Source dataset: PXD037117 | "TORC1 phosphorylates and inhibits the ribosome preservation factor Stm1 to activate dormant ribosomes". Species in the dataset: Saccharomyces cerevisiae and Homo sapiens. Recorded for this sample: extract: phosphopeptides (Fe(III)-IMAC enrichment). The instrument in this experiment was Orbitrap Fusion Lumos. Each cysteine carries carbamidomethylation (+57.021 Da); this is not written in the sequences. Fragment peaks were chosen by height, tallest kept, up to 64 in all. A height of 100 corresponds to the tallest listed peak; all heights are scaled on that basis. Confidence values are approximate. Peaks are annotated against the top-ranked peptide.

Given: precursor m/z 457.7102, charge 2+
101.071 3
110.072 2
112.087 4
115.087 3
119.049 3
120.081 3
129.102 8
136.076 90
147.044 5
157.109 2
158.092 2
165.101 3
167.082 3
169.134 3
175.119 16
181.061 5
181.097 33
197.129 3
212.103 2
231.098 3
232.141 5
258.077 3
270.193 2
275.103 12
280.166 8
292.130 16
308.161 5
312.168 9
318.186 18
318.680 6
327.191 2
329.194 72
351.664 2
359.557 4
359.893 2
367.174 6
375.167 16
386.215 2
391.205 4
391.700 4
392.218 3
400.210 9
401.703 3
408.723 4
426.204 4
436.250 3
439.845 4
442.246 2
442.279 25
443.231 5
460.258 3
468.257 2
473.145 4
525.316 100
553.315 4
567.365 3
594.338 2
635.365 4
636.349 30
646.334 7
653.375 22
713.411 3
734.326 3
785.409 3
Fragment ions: 175.119: y1, 232.141: y2, 329.194: y3, 442.279: y4, 292.130: b2, 473.145: b3, 157.109: y1-H2O, 158.092: y1-NH3, 312.168: y3-NH3, 525.316: y5-H3PO4, 653.375: y6-H3PO4, 734.326: y6-NH3, 327.191: y6-H3PO4 2+, 367.174: y6-H2O 2+, 275.103: b2-NH3, 375.167: b3-H3PO4, 408.723: prec-H3PO4 2+, 101.071: immonium Q, 112.087: immonium R-NH3, 136.076: immonium Y
Peptide candidates: {"YQT[Phospho]LPGR": 0.99}
Modified residues: phosphorylation on T3
Precursor mass error: -0.0 ppm
Intensity explained: 64%
Cleavages seen: 5 of 6
Measured neutral mass: 913.406 Da